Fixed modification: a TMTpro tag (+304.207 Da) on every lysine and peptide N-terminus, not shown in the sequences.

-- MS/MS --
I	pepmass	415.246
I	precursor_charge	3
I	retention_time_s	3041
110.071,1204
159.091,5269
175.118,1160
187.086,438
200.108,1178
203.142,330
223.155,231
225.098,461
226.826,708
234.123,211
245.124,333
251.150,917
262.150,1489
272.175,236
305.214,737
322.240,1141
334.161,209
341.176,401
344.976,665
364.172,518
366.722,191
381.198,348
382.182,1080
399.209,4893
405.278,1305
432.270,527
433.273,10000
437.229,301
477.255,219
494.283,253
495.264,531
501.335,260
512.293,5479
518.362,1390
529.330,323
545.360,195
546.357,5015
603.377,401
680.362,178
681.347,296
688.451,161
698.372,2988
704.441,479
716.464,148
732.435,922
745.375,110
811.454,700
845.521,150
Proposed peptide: QIWLHSR
Probability correct: 0.99
Modifications: only the fixed ones
Chemical formula: C51[13C]7H91N15[15N]2O13
Intensity explained: 88%
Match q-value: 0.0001
Source protein: Putative lipoprotein (Bd2031, Q6MLH9)
Protein positions: 168-174
Taxon: Bdellovibrio bacteriovorus
Neutral mass: 1242.716 Da
Peak assignments: immonium H at 110.071, immonium W at 159.091, y1 at 175.118, y3++ at 200.108, internal LH-CO at 223.155, internal HS at 225.098, y2-NH3 at 245.124, internal LH at 251.150, y2 at 262.150, tag ion at 305.214, y5-NH3++ at 341.176, y3-H2O at 381.198, y3-NH3 at 382.182, y3 at 399.209, a1 at 405.278, b1 at 433.273, internal WLH at 437.229, y4-H2O at 494.283, y4-NH3 at 495.264, y4 at 512.293, a2 at 518.362, b2-NH3 at 529.330, b2 at 546.357, y5-H2O at 680.362, y5-NH3 at 681.347, y5 at 698.372, a3 at 704.441, b3 at 732.435, y6 at 811.454, b4 at 845.521

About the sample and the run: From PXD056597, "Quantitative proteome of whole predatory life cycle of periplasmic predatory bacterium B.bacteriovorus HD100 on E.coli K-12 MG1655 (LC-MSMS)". Derived from Bdellovibrio bacteriovorus HD100. Recorded for this sample: strain: HD100 and K-12 MG1655; material: cell pellet; genotype: wild type; medium: Ca/HEPES buffer. Digestion protease: trypsin. Source instrument: Orbitrap Fusion Lumos.